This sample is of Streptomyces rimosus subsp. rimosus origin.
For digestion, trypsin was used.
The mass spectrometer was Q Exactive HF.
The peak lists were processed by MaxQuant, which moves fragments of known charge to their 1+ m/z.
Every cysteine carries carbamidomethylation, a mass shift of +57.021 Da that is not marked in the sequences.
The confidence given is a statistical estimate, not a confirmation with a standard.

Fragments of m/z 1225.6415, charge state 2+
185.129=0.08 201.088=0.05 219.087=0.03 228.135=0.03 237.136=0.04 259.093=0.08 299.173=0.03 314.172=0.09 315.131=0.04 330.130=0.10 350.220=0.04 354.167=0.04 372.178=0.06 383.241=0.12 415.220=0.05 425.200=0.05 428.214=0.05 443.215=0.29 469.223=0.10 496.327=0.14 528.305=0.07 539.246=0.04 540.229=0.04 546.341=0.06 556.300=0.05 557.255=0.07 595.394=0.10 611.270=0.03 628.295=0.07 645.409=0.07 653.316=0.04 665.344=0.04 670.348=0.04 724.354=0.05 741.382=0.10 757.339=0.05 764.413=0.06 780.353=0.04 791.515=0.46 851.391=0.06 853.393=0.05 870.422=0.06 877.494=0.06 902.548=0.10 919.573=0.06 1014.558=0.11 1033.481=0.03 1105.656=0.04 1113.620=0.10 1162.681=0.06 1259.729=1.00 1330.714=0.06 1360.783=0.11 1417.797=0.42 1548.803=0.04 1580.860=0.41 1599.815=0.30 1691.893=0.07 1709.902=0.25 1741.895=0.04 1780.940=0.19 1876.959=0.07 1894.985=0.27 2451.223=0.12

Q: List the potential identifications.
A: LAEEINAEYGTPGWQPVVLHVK
Reliability: 0.99

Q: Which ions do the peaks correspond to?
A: 185.13 is b2 | 201.09 is internal AE | 228.14 is internal IN | 237.14 is internal HV | 259.09 is internal EE | 299.17 is internal INA | 314.17 is b3 | 315.13 is internal NAE | 330.13 is internal AEE | 350.22 is internal VLH | 354.17 is internal EEI-H2O | 372.18 is internal EEI | 383.24 is y3 | 415.22 is a4 | 425.20 is b4-H2O | 428.21 is internal EINA | 443.22 is b4 | 469.22 is internal PGWQ | 496.33 is y4 | 528.31 is a5 | 546.34 is internal PVVLH | 556.30 is b5 | 595.39 is y5 | 645.41 is internal PVVLHV | 653.32 is b6-NH3 | 665.34 is internal PGWQPV | 670.35 is b6 | 724.35 is b7-NH3 | 741.38 is b7 | 791.52 is y7 | 853.39 is b8-NH3 | 870.42 is b8 | 902.55 is y8-NH3 | 919.57 is y8 | 1033.48 is b9 | 1105.66 is y9 | 1162.68 is y10 | 1259.73 is y11 | 1360.78 is y12 | 1417.80 is y13 | 1580.86 is y14 | 1691.89 is y15-H2O | 1709.90 is y15 | 1780.94 is y16 | 1876.96 is y17-H2O | 1894.99 is y17

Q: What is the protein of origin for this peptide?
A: Trehalose-phosphate synthase (otsA, A0ABY3Z2D3), residues 352 to 373.

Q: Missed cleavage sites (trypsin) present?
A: None were missed.

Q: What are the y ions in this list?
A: y3, y4, y5, y7, y8, y9, y10, y11, y12, y13, y14, y15, y16 and y17.

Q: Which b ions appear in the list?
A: b2, b3, b4, b5, b6, b7, b8 and b9.